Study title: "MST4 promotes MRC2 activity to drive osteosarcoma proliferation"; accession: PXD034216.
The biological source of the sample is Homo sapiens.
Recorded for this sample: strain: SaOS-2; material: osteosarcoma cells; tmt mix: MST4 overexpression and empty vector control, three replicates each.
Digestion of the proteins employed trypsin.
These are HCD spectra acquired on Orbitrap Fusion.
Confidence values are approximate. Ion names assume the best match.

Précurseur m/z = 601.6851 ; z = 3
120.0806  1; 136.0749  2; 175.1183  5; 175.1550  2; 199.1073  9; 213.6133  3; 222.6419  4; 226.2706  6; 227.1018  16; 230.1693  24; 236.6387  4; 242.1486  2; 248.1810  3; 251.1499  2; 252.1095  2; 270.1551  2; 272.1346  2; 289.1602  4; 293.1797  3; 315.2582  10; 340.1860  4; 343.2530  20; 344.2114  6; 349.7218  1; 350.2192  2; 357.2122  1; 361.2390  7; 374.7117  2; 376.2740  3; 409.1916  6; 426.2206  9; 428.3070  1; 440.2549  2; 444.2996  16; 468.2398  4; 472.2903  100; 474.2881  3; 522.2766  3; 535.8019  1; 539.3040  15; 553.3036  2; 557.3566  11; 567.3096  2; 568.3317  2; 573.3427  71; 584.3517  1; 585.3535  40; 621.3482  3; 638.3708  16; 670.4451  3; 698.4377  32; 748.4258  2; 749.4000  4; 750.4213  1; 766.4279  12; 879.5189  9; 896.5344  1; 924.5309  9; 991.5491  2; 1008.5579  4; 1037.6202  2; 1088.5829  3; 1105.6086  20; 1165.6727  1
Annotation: 175.1183 -> y1, 199.1073 -> PE-CO internal, 213.6133 -> y3^2, 227.1018 -> PE internal, 230.1693 -> cleaved tag, 242.1486 -> QL internal, 251.1499 -> IH internal, 252.1095 -> HN internal, 270.1551 -> y4^2, 272.1346 -> y2-NH3, 289.1602 -> y2, 340.1860 -> LPE internal, 344.2114 -> b1, 350.2192 -> VIH internal, 409.1916 -> y3-NH3, 426.2206 -> y3, 440.2549 -> y7^2, 468.2398 -> PELQ internal, 522.2766 -> y4-NH3, 539.3040 -> y4, 553.3036 -> y9^2, 557.3566 -> a3, 567.3096 -> PELQV internal, 568.3317 -> b3-NH3, 585.3535 -> b3, 621.3482 -> y5-NH3, 638.3708 -> y5, 670.4451 -> a4, 698.4377 -> b4, 749.4000 -> y6-NH3, 766.4279 -> y6, 879.5189 -> y7, 896.5344 -> a6, 924.5309 -> b6, 1008.5579 -> y8, 1037.6202 -> b7, 1088.5829 -> y9-NH3, 1105.6086 -> y9, 1165.6727 -> b8
Likeliest peptide: [TMT6plex]-NQLLPELQVIHNR [0.99]
Modifications: a TMT 6/10/11-plex tag on the N-terminus; Formula: C77[13C]4H136N23[15N]O22; Theoretical neutral mass: 1802.0366 Da; Error: -1.7 ppm; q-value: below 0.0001; From protein: Importin-11 (IPO11, Q9UI26); Organism: Homo sapiens; Neutral mass: 1802.033 Da